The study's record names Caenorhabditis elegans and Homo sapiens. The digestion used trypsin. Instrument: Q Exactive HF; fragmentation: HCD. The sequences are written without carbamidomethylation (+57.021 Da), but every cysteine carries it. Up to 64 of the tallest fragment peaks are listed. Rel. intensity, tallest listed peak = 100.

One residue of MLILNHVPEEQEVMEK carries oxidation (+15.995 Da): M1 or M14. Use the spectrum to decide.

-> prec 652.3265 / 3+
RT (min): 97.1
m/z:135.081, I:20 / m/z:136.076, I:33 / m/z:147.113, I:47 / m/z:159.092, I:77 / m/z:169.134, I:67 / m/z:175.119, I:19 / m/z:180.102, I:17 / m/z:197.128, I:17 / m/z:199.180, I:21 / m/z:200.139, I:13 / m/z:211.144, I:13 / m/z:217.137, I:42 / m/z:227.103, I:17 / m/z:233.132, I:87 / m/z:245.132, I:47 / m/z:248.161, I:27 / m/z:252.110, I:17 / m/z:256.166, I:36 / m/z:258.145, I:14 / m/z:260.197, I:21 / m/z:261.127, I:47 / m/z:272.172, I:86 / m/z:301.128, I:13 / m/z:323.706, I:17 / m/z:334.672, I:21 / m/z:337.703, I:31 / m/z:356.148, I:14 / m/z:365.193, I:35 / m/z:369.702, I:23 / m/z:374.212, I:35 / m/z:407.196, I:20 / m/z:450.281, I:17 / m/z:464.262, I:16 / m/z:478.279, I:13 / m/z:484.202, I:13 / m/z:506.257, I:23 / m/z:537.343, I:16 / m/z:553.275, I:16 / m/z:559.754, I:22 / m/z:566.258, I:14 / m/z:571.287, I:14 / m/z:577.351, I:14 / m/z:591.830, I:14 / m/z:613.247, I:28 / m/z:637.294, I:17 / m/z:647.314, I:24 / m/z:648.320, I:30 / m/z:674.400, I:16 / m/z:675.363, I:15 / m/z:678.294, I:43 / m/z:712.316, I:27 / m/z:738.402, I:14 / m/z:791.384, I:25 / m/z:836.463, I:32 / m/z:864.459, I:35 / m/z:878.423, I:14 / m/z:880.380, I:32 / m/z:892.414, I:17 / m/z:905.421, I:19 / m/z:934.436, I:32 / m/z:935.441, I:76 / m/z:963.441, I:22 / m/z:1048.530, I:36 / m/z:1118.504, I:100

The residue carrying it is M1: M[Oxidation]LILNHVPEEQEVMEK. M1, not M14, is consistent with b2 at 261.127, b3 at 374.212 and y9 at 1118.504.

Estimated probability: 99%
Fragment assignments: 1118.504 = y9; 233.132 = a2; 261.127 = b2; 147.113 = y1; 374.212 = b3; 365.193 = int(LNH); 613.247 = int(PEEQE); 712.316 = int(PEEQEV); 791.384 = y13++; 369.702 = b6++; 559.754 = y9++; 407.196 = y3; 197.128 = b2-CH4SO; 892.414 = y7; 464.262 = int(LNHV); 674.400 = b6-CH4SO; 537.343 = b5-CH4SO; 356.148 = int(PEE); 258.145 = y2-H2O; 738.402 = b6; 484.202 = int(PEEQ); 478.279 = int(ILNH)